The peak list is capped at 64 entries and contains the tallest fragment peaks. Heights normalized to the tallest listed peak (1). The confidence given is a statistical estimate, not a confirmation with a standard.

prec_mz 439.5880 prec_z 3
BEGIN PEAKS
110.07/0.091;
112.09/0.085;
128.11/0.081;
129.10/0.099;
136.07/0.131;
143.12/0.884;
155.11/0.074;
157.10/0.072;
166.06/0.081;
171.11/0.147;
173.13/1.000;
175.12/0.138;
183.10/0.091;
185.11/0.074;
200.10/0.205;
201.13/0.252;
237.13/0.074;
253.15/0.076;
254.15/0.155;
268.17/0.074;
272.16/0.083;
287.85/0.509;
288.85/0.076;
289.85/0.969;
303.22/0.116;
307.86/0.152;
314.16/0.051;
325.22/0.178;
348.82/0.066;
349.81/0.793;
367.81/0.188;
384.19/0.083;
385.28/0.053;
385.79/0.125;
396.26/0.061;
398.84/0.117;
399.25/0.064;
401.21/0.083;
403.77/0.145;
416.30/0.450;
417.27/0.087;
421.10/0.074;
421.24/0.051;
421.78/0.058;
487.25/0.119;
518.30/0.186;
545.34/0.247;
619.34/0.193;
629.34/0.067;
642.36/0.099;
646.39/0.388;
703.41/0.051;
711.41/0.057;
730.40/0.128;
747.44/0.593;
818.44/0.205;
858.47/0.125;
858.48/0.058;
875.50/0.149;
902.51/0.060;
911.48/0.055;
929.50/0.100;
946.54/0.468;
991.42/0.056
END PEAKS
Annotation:
303.22: y2
416.30: y3
545.34: y4
646.39: y5
747.44: y6
875.50: y7
946.54: y8
171.11: b2
272.16: b3
129.10: y1-H2O
730.40: y6-NH3
858.47: y7-NH3
929.50: y8-NH3
254.15: b3-H2O
143.12: a2
112.09: imm R-NH3
ID: GLTVAQTTELRK (high)
Calculated mass: 1315.7460 Da
Mass error: -2.9 ppm
Matched intensity: 35%
Backbone bonds with an ion: 9 of 11
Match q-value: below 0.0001
Neutral mass: 1315.742 Da

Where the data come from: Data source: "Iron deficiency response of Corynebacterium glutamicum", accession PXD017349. The material is from Corynebacterium glutamicum ATCC 13032. Recorded for this sample: strain: ATCC 13032; genotype: wild type; material: cells; medium: glucose minimal medium; time: late exponential phase; treatment: regular iron; dose: 36 µM iron. Proteolysis was carried out with trypsin. The peptides were measured on TripleTOF 6600.